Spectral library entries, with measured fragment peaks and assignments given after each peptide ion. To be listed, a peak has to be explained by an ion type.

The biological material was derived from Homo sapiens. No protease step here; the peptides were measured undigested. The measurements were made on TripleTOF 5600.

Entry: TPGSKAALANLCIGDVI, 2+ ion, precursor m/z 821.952
mz 272.127 intensity 41 [GDV internal]
mz 286.140 intensity 31 [IGD internal]
mz 325.153 intensity 18 [b4-H2O]
mz 370.210 intensity 16 [PGSK internal]
mz 389.152 intensity 28 [CIGD internal]
mz 471.257 intensity 21 [b5]
mz 516.313 intensity 19 [y5]
mz 542.282 intensity 32 [b6]
mz 595.332 intensity 38 [b7-H2O]
mz 613.324 intensity 24 [b7]
mz 706.879 intensity 30 [b15 2+]
mz 726.419 intensity 33 [b8]
mz 756.401 intensity 20 [b16 2+]
mz 797.457 intensity 51 [b9]
mz 893.496 intensity 18 [b10-H2O]
mz 894.450 intensity 19 [b10-NH3]
mz 911.495 intensity 90 [b10]
mz 1024.579 intensity 48 [b11]
mz 1110.567 intensity 59 [b12-NH3]
mz 1127.584 intensity 100 [b12]
mz 1240.668 intensity 33 [b13]
mz 1412.729 intensity 34 [b15]
mz 1642.875 intensity 41 [prec]
Chance of being right: 0.99

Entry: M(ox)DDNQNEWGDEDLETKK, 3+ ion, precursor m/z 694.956
mz 102.055 intensity 12 [immonium E]
mz 130.082 intensity 15 [y1-NH3]
mz 159.092 intensity 91 [immonium W]
mz 199.072 intensity 26 [b2-CH4SO]
mz 257.198 intensity 44 [y2-H2O]
mz 263.069 intensity 41 [b2]
mz 275.202 intensity 16 [y2]
mz 376.251 intensity 35 [y3]
mz 378.105 intensity 25 [b3]
mz 428.147 intensity 12 [b4-CH4SO]
mz 487.279 intensity 11 [y4-H2O]
mz 492.129 intensity 13 [b4]
mz 505.286 intensity 13 [y4]
mz 601.356 intensity 13 [y5-NH3]
mz 603.168 intensity 11 [b5-NH3]
mz 610.804 intensity 13 [y10 2+]
mz 618.378 intensity 28 [y5]
mz 620.202 intensity 28 [b5]
mz 673.626 intensity 25 [prec-CH4SO 3+]
mz 717.200 intensity 13 [b6-NH3]
mz 732.321 intensity 13 [y12 2+]
mz 733.404 intensity 27 [y6]
mz 734.235 intensity 14 [b6]
mz 796.388 intensity 13 [y13 2+]
mz 799.287 intensity 11 [b7-CH4SO]
mz 844.447 intensity 11 [y7-H2O]
mz 846.255 intensity 22 [b7-NH3]
mz 853.393 intensity 18 [y14 2+]
mz 862.457 intensity 28 [y7]
mz 863.279 intensity 18 [b7]
mz 910.905 intensity 14 [y15 2+]
mz 959.477 intensity 12 [y8-H2O]
mz 977.478 intensity 19 [y8]
mz 1034.508 intensity 100 [y9]
mz 1202.558 intensity 10 [y10-H2O]
mz 1220.575 intensity 35 [y10]
Chance of being right: 0.99

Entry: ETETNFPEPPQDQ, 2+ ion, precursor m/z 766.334
mz 147.079 intensity 11 [y1]
mz 203.101 intensity 10 [a2]
mz 213.087 intensity 17 [b2-H2O]
mz 262.102 intensity 21 [y2]
mz 323.167 intensity 19 [PPQ internal]
mz 341.138 intensity 7 [PQD internal]
mz 342.135 intensity 10 [b3-H2O]
mz 438.197 intensity 10 [PPQD internal]
mz 469.197 intensity 7 [y4-H2O]
mz 487.215 intensity 14 [y4]
mz 575.231 intensity 12 [b5]
mz 584.271 intensity 100 [y5]
mz 704.282 intensity 9 [b6-H2O]
mz 713.303 intensity 15 [y6]
mz 722.288 intensity 16 [b6]
mz 810.353 intensity 13 [y7]
mz 948.352 intensity 7 [b8]
mz 1270.540 intensity 6 [b11]
Chance of being right: 0.99

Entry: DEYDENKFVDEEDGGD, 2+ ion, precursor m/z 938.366
mz 191.063 intensity 26 [y2]
mz 217.082 intensity 79 [a2]
mz 245.079 intensity 98 [b2]
mz 248.096 intensity 45 [y3]
mz 345.117 intensity 34 [y4-H2O]
mz 363.122 intensity 21 [y4]
mz 474.158 intensity 30 [y5-H2O]
mz 492.156 intensity 41 [y5]
mz 512.200 intensity 31 [b8-H2O 2+]
mz 521.191 intensity 26 [b8 2+]
mz 603.190 intensity 21 [y6-H2O]
mz 736.216 intensity 23 [y7]
mz 807.338 intensity 23 [y14-H2O 2+]
mz 834.298 intensity 39 [b14-H2O 2+]
mz 1023.384 intensity 100 [b8-H2O]
mz 1041.404 intensity 52 [b8]
mz 1140.475 intensity 81 [b9]
mz 1206.459 intensity 23 [y11-H2O]
mz 1366.518 intensity 25 [b11-H2O]
mz 1468.584 intensity 60 [y13]
Chance of being right: 0.99